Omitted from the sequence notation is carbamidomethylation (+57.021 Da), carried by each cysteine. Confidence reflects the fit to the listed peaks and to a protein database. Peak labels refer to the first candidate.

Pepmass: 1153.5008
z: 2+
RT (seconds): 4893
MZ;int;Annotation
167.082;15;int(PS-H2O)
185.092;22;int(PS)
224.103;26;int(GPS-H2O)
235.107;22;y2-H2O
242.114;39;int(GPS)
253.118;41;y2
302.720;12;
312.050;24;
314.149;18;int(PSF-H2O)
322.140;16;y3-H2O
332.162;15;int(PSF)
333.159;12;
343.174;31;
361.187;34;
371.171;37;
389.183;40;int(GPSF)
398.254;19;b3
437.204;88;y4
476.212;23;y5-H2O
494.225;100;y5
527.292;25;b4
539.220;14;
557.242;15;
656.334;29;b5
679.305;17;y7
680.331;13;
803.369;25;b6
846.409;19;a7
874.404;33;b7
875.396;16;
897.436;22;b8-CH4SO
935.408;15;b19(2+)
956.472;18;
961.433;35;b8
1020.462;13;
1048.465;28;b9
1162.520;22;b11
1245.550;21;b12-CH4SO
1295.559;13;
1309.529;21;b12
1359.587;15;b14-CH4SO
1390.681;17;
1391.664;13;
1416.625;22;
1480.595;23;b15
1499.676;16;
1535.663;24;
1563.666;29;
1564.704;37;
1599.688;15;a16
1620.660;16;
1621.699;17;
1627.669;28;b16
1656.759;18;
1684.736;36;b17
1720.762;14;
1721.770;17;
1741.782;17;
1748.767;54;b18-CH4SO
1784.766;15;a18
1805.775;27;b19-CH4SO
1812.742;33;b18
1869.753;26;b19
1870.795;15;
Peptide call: RLQEEM(ox)ASSGGM(ox)GGGFGQGPSFS
Estimated probability: 99%
Elemental formula: C94H144N28O36S2
Intensity explained: 67%
Bond coverage: 15 of 22
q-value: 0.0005
Protein: Mitochondrial import inner membrane translocase subunit tim-13 (tin-13, O45319)
Taxon: Caenorhabditis elegans
Precursor neutral mass: 2304.987 Da

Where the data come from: The study's record names Caenorhabditis elegans and Homo sapiens. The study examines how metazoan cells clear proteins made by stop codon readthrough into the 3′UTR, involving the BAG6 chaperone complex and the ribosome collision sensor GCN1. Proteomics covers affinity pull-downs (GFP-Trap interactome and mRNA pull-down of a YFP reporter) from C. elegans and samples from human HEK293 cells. Digest: trypsin. Spectra were recorded on Q Exactive HF using HCD fragmentation.